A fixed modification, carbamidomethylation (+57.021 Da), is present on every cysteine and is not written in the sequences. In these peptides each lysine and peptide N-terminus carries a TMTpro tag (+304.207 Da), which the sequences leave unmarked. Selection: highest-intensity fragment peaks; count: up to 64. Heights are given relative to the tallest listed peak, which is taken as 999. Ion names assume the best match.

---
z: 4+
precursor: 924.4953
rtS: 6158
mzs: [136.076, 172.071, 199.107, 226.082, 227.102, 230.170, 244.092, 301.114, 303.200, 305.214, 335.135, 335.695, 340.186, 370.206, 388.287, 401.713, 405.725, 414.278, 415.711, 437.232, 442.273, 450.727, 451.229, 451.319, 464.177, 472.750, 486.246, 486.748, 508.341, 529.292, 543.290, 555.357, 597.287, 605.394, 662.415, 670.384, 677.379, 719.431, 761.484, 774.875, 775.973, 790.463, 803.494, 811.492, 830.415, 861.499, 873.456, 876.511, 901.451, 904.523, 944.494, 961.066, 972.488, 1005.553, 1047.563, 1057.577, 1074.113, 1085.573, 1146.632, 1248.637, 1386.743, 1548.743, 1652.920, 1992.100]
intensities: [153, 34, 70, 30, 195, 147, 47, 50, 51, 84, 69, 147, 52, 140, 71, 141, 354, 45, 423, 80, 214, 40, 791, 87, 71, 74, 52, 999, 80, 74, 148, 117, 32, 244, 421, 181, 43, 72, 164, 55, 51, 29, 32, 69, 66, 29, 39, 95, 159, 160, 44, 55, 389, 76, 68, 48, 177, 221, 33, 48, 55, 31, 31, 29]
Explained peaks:
486.748	b6^2
451.229	b5^2
415.711	b4^2
662.415	y4
972.488	b6
605.394	y3
1085.573	b7
442.273	b1
227.102	EP internal
670.384	b3
1074.113	y15^2
761.484	y5
904.523	y12^2
901.451	b5
136.076	immonium Y
543.290	b7^2
335.695	b3^2
555.357	b2
876.511	y6
451.319	y1
305.214	intact tag
508.341	y2
1005.553	y7
719.431	y8^2
464.177	YGNE internal
199.107	EP-28 internal
335.135	YGN internal
811.492	y10^2
830.415	b4
961.066	y13^2
774.875	b11^2
340.186	PEI internal
303.200	y3^2
775.973	y9^2
301.114	GNE internal
1248.637	b8
1057.577	a7
244.092	NE internal
414.278	a1
944.494	a6
677.379	KED internal
873.456	a5
172.071	GN internal
597.287	PEIGEA internal
1548.743	b11
226.082	NE-18 internal
790.463	LKED internal
Ranking:
1. HIDCAAIYGNEPEIGEALKEDVGPGK - 99%
Modified residues: only the fixed ones
Molecular formula: C144[13C]21H263N35[15N]6O51S
Calculated mass: 3693.9494 Da
Precursor mass error: +0.7 ppm
Matched intensity: 83%
Cleavages seen: 21 of 25
Neutral mass: 3693.952 Da

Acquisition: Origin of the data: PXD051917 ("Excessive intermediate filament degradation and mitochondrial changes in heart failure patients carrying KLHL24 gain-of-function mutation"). The sample was obtained from Homo sapiens. Proteolysis: trypsin. Spectra were acquired by HCD fragmentation; the instrument was Orbitrap Exploris 480.